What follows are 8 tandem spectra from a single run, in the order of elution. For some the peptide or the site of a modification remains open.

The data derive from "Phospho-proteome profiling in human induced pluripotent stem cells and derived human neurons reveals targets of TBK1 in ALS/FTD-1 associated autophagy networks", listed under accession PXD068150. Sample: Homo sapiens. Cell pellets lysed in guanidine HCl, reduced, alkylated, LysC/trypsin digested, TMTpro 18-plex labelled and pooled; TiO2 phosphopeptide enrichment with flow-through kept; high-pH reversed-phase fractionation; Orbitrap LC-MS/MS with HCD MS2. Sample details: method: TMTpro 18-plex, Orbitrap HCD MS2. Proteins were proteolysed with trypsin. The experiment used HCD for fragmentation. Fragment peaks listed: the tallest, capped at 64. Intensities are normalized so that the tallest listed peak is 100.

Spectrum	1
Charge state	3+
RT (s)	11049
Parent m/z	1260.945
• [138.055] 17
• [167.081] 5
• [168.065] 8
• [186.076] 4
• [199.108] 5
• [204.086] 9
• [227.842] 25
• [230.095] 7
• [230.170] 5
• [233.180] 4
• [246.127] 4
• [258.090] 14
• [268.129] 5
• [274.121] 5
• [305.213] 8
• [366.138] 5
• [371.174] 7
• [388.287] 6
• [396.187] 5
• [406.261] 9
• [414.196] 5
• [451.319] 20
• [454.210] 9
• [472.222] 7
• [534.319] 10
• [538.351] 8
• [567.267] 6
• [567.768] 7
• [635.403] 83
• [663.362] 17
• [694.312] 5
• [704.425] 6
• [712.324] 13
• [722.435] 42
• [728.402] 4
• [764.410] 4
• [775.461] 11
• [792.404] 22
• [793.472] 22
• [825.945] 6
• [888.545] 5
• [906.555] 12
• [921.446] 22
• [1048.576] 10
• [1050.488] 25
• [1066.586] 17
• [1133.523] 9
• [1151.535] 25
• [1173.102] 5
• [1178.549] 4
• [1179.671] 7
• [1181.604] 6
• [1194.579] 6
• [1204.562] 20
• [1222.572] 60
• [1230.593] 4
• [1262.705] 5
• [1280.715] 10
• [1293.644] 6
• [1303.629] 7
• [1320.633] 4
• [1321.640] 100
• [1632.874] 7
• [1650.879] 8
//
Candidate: [TMTpro]-TQEEEETAVPTSQGTGT[Phospho]PC[Carbamidomethyl]LTLC[Carbamidomethyl]LASPSK[TMTpro]
Certainty: 0.45
Competing matches: [TMTpro]-TQEEEETAVPTS[Phospho]QGTGTPC[Carbamidomethyl]LTLC[Carbamidomethyl]LASPSK[TMTpro], probability 0.30; [TMTpro]-TQEEEETAVPTSQGT[Phospho]GTPC[Carbamidomethyl]LTLC[Carbamidomethyl]LASPSK[TMTpro], probability 0.15; [TMTpro]-TQEEEETAVPT[Phospho]SQGTGTPC[Carbamidomethyl]LTLC[Carbamidomethyl]LASPSK[TMTpro], probability 0.10
Too few site-determining ions to place the modification firmly.
From protein: LINE-1 type transposase domain-containing protein 1 (L1TD1, Q5T7N2)
Peak assignments, assuming the first: 199.108 [int(PT)] | 230.095 [int(PC[Carbamidomethyl]-CO)] | 246.127 [int(C[Carbamidomethyl]L-CO)] | 258.090 [int(PC[Carbamidomethyl])] | 274.121 [int(C[Carbamidomethyl]L)] | 305.213 [tag ion] | 371.174 [int(PC[Carbamidomethyl]L)] | 406.261 [b1] | 414.196 [int(PTSQ)] | 451.319 [y1] | 472.222 [int(PC[Carbamidomethyl]LT)] | 534.319 [b2] | 538.351 [y2] | 635.403 [y3] | 663.362 [b3] | 704.425 [y4-H2O] | 722.435 [y4] | 764.410 [a4] | 775.461 [y5-H2O] | 792.404 [b4] | 793.472 [y5] | 825.945 [y12^2] | 888.545 [y6-H2O] | 906.555 [y6] | 921.446 [b5] | 1048.576 [y7-H2O] | 1050.488 [b6] | 1066.586 [y7] | 1133.523 [b7-H2O] | 1151.535 [b7] | 1179.671 [y8] | 1181.604 [y20-H3PO4^2] | 1194.579 [a8] | 1204.562 [b8-H2O] | 1222.572 [b8] | 1230.593 [y20^2] | 1262.705 [y9-H2O] | 1280.715 [y9] | 1293.644 [a9] | 1303.629 [b9-H2O] | 1321.640 [b9] | 1632.874 [y12-H2O] | 1650.879 [y12]

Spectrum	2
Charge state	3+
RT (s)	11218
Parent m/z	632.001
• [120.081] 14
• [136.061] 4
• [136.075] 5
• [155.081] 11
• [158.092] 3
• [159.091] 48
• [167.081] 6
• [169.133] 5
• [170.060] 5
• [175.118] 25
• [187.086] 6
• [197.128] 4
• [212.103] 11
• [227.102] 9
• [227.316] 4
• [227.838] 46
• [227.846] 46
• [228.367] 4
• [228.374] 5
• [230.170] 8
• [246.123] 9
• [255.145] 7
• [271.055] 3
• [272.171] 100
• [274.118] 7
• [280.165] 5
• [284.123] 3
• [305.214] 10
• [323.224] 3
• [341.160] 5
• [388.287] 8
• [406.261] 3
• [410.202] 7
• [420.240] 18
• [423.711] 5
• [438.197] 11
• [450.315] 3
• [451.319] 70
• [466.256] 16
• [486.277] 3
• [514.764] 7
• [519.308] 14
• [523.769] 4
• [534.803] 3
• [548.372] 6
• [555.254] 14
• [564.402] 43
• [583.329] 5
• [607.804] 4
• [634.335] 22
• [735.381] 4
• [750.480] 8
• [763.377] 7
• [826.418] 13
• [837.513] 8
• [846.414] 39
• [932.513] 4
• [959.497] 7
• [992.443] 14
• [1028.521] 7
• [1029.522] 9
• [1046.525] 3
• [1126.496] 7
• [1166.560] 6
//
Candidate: [TMTpro]-DVDET[Phospho]ISWIK[TMTpro]
Certainty: 0.99
Molecular formula: C70[13C]14H135N14[15N]4O28P
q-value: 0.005
From protein: Spectrin alpha chain, non-erythrocytic 1 (SPTAN1, Q13813)
Peak assignments: 159.091 [Imm-W] | 305.214 [tag ion] | 420.240 [b1] | 451.319 [y1] | 519.308 [b2] | 564.402 [y2] | 634.335 [b3] | 735.381 [a4] | 750.480 [y3] | 763.377 [b4] | 837.513 [y4] | 846.414 [b5-H3PO4] | 959.497 [b6-H3PO4] | 1046.525 [b7-H3PO4] | 1126.496 [b7-H2O]

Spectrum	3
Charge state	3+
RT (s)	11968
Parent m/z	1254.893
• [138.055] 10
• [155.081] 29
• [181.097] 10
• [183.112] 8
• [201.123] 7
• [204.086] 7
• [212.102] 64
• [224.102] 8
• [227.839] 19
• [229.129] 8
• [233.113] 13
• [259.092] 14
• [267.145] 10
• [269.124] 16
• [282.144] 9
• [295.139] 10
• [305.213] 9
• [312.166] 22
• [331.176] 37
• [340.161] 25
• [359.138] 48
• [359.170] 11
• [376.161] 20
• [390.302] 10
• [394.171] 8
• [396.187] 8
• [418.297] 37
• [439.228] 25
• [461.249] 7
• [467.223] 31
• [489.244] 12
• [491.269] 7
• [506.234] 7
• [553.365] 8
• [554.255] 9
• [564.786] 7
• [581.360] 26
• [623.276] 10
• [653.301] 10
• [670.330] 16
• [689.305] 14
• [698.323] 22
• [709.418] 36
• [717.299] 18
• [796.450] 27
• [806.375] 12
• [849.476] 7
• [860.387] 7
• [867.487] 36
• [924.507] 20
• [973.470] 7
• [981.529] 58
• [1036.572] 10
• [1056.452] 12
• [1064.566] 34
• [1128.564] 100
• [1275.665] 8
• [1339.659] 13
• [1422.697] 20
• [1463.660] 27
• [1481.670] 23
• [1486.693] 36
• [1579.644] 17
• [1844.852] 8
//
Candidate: [TMTpro]-LYQSAGGM[Oxidation]PGGM[Oxidation]PGGFPGGGAPPSGGASS[Phospho]GPTIEEVD
Certainty: 0.30
Competing matches: [TMTpro]-LYQSAGGM[Oxidation]PGGM[Oxidation]PGGFPGGGAPPSGGAS[Phospho]SGPTIEEVD, probability 0.25; [TMTpro]-LYQSAGGM[Oxidation]PGGM[Oxidation]PGGFPGGGAPPS[Phospho]GGASSGPTIEEVD, probability 0.20; [TMTpro]-LYQSAGGM[Oxidation]PGGM[Oxidation]PGGFPGGGAPPSGGASSGPT[Phospho]IEEVD, probability 0.15
Too few site-determining ions to place the modification firmly.
From protein: Heat shock cognate 71 kDa protein (HSPA8, P11142)
Peak assignments, assuming the first: 212.102 [int(PGG)] | 233.113 [y2] | 269.124 [int(PGGG)] | 282.144 [int(PPS)] | 305.213 [tag ion] | 340.161 [int(PGGGA)] | 359.138 [int(GGM[Oxidation]P)] | 359.170 [int(PGGF)] | 390.302 [a1] | 396.187 [int(PPSGG)] | 418.297 [b1] | 467.223 [int(PPSGGA)] | 553.365 [a2] | 581.360 [b2] | 709.418 [b3] | 796.450 [b4] | 849.476 [b5-H2O] | 867.487 [b5] | 924.507 [b6] | 981.529 [b7] | 1064.566 [b8-CH4SO] | 1128.564 [b8] | 1275.665 [b11-CH4SO] | 1339.659 [b11] | 1422.697 [b12-CH4SO] | 1481.670 [y16-H3PO4] | 1486.693 [b12] | 1579.644 [y16] | 1844.852 [b16]

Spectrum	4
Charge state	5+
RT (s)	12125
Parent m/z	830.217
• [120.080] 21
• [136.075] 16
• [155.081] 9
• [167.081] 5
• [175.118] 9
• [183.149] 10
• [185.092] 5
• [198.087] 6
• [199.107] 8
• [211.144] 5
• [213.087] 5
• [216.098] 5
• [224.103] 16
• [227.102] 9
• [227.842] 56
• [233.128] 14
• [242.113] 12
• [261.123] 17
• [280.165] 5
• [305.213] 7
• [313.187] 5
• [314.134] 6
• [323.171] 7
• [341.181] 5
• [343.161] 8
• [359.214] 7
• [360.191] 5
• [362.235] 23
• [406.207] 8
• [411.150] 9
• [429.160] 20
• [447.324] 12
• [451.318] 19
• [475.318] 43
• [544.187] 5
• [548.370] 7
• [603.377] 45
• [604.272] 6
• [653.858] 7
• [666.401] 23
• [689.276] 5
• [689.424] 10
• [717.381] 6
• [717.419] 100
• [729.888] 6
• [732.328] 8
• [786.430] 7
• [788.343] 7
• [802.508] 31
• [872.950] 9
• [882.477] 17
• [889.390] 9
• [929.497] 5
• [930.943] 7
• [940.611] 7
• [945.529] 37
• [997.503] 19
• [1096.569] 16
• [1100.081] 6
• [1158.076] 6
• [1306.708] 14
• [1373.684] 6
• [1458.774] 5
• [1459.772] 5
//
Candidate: [TMTpro]-GIQNIDPESDPYVTPGSVLGGTATS[Phospho]PIVDTDHQLLR
Certainty: 0.65
Competing matches: [TMTpro]-GIQNIDPESDPYVTPGSVLGGT[Phospho]ATSPIVDTDHQLLR, probability 0.10; [TMTpro]-GIQNIDPESDPYVTPGSVLGGTAT[Phospho]SPIVDTDHQLLR, probability 0.05; [TMTpro]-GIQNIDPESDPYVT[Phospho]PGSVLGGTATSPIVDTDHQLLR, probability 0.05; something else, probability 0.15
Too few site-determining ions to place the modification firmly.
From protein: Trinucleotide repeat-containing gene 6B protein (TNRC6B, Q9UPQ9)
Peak assignments, assuming the first: 136.075 [Imm-Y] | 155.081 [int(PG)] | 175.118 [y1] | 183.149 [int(PI-CO)] | 185.092 [int(DP-CO)] | 198.087 [int(GGT-H2O)] | 199.107 [int(TP)] | 211.144 [int(PI)] | 213.087 [int(DP)] | 216.098 [int(GGT)] | 224.103 [int(PGS-H2O)] | 227.102 [int(PE)] | 233.128 [int(PY-CO)] | 242.113 [int(PGS)] | 261.123 [int(PY)] | 305.213 [tag ion] | 314.134 [int(PES)] | 341.181 [int(PGSV)] | 343.161 [int(NID)] | 360.191 [int(PYV)] | 362.235 [b1] | 429.160 [int(DPES)] | 447.324 [a2] | 475.318 [b2] | 603.377 [b3] | 653.858 [y11^2] | 666.401 [y5] | 689.276 [int(PESDPY)] | 689.424 [a4] | 717.419 [b4] | 882.477 [y7] | 930.943 [y17^2] | 945.529 [b6] | 997.503 [y8] | 1096.569 [y9] | 1306.708 [y11] | 1373.684 [b10]

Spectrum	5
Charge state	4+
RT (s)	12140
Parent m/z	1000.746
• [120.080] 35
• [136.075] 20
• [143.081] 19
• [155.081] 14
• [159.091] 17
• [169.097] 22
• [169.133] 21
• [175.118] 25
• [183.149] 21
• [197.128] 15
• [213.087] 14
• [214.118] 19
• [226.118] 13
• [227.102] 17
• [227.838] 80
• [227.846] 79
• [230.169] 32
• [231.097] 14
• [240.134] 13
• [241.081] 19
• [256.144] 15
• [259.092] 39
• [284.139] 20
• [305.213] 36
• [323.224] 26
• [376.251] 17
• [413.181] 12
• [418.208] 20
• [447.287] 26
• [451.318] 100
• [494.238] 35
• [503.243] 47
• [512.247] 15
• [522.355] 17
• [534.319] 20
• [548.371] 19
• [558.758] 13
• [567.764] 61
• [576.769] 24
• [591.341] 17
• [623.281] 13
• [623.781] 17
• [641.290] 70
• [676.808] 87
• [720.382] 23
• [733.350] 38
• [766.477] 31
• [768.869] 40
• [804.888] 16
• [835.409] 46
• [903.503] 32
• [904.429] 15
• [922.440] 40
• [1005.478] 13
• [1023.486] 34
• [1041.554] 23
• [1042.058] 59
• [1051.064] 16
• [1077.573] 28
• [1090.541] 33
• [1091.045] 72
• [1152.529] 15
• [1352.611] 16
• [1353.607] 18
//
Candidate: [TMTpro]-AASGEDSTEEALAAAAAPWEGGPVPGVDRS[Phospho]PFAK[TMTpro]
Certainty: 0.90
Molecular formula: C160[13C]14H270N41[15N]4O60P
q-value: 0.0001
From protein: WASH complex subunit 2A (WASHC2A, Q641Q2)
Peak assignments: 120.080 [Imm-F] | 159.091 [Imm-W] | 214.118 [int(AAA)] | 240.134 [int(AAP)] | 305.213 [tag ion] | 376.251 [b1] | 413.181 [int(PWE)] | 447.287 [b2] | 451.318 [y1] | 522.355 [y2] | 534.319 [b3] | 591.341 [b4] | 720.382 [b5] | 766.477 [y4] | 835.409 [b6] | 904.429 [b7-H2O] | 922.440 [b7] | 1005.478 [b8-H2O] | 1023.486 [b8] | 1041.554 [y17-H3PO4^2] | 1090.541 [y17^2] | 1091.045 [y17^2 iso1] | 1152.529 [b9] | 1352.611 [b11] | 1353.607 [b11 iso1]

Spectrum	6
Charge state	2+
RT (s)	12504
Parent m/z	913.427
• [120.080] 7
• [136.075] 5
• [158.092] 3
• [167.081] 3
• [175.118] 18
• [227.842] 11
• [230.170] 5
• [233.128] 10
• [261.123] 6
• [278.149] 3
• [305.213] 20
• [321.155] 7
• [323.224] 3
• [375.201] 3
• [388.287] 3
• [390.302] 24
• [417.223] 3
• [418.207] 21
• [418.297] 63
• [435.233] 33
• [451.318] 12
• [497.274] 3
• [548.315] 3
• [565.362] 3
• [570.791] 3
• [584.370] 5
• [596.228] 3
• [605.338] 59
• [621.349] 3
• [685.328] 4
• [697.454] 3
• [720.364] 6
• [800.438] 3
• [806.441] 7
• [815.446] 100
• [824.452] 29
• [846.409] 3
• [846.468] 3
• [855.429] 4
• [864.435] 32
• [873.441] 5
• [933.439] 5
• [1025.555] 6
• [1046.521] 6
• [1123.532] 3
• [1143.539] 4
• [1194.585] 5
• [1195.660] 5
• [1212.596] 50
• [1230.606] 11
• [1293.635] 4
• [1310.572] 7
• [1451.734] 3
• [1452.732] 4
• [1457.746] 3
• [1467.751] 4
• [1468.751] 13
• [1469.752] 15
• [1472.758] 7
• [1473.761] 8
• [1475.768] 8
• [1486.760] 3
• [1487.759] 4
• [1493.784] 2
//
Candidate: [TMTpro]-LPS[Phospho]LSGS[Phospho]DGIPYR
Certainty: 0.65
Competing matches: [TMTpro]-LPS[Phospho]LS[Phospho]GSDGIPYR, probability 0.35
Too few site-determining ions to place the modification firmly.
From protein: Ephrin type-A receptor 1 (EPHA1, P21709)
Peak assignments, assuming the first: 136.075 [Imm-Y] | 158.092 [y1-NH3] | 175.118 [y1] | 233.128 [int(PY-CO)] | 261.123 [int(PY)] | 305.213 [tag ion] | 321.155 [y2-NH3] | 390.302 [a1] | 417.223 [y3-H2O] | 418.207 [y3-NH3] | 418.297 [b1] | 435.233 [y3] | 548.315 [y4] | 584.370 [b3-H3PO4] | 605.338 [y5] | 697.454 [b4-H3PO4] | 720.364 [y6] | 846.409 [y8-H3PO4] | 864.435 [precursor-H3PO4^2] | 933.439 [y9-H3PO4] | 1046.521 [y10-H3PO4] | 1123.532 [b8-H3PO4] | 1293.635 [b10-H3PO4] | 1310.572 [y12-H3PO4]

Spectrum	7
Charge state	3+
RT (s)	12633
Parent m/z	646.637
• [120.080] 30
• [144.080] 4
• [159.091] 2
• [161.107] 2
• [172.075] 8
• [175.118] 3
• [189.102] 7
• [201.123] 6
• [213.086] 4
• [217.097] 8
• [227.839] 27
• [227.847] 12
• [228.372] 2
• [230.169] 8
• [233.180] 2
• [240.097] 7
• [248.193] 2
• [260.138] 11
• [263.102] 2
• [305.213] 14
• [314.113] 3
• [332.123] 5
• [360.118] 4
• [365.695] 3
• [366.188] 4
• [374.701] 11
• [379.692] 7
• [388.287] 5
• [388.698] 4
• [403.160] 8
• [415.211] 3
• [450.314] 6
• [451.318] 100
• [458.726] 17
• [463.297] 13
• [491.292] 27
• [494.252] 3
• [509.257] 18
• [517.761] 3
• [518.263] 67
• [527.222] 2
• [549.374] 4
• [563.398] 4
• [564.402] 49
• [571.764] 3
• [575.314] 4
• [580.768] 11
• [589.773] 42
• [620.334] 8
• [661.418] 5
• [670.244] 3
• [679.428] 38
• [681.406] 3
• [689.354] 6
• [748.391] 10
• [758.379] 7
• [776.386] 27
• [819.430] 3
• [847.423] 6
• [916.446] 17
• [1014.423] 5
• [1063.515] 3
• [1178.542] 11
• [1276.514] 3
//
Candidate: [TMTpro]-WES[Phospho]SAS[Phospho]FDLK[TMTpro]
Certainty: 0.75
Competing matches: [TMTpro]-WESS[Phospho]AS[Phospho]FDLK[TMTpro], probability 0.25
Too few site-determining ions to place the modification firmly.
From protein: Rho guanine nucleotide exchange factor 18 (ARHGEF18, Q6ZSZ5)
Peak assignments, assuming the first: 120.080 [Imm-F] | 159.091 [Imm-W] | 263.102 [int(FD)] | 305.213 [tag ion] | 451.318 [y1] | 463.297 [a1] | 491.292 [b1] | 564.402 [y2] | 620.334 [b2] | 661.418 [y3-H2O] | 679.428 [y3] | 689.354 [b3-H3PO4] | 776.386 [b4-H3PO4] | 847.423 [b5-H3PO4] | 1014.423 [b6-H3PO4] | 1276.514 [b8-H3PO4]

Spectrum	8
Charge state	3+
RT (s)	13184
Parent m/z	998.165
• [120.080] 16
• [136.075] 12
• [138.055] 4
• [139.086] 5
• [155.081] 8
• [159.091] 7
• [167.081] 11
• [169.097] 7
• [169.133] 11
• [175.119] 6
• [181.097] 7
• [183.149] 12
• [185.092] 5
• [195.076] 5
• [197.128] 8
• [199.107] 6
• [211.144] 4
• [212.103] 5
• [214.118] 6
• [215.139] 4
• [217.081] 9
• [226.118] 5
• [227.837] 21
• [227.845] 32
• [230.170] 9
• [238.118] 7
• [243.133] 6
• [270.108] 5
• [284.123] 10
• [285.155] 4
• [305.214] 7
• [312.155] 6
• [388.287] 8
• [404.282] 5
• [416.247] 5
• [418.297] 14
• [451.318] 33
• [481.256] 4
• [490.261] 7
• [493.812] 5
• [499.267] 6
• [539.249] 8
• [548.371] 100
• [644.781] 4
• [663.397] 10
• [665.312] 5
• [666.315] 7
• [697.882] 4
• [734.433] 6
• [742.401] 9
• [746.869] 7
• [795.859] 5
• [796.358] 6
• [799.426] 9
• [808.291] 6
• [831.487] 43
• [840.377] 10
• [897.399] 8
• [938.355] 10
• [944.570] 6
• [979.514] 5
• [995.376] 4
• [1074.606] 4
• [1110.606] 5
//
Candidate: [TMTpro]-LS[Phospho]S[Phospho]GEGPTLANVSELELPADPK[TMTpro]
Certainty: 0.90
Molecular formula: C112[13C]14H210N26[15N]4O48P2
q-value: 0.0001
From protein: Fibroblast growth factor receptor 3 (FGFR3, P22607)
Peak assignments: 155.081 [int(GP)] | 169.097 [int(PA)] | 181.097 [int(PT-H2O)] | 183.149 [int(LP-CO)] | 197.128 [int(TL-H2O)] | 199.107 [int(PT)] | 211.144 [int(LP)] | 214.118 [int(NV)] | 215.139 [int(TL)] | 217.081 [int(SE)] | 243.133 [int(EL)] | 284.123 [int(EGP)] | 285.155 [int(ANV)] | 305.214 [tag ion] | 416.247 [y5^2] | 418.297 [b1] | 451.318 [y1] | 548.371 [y2] | 663.397 [y3] | 734.433 [y4] | 831.487 [y5] | 840.377 [b5-H3PO4] | 897.399 [b6-H3PO4] | 938.355 [b5] | 944.570 [y6] | 995.376 [b6]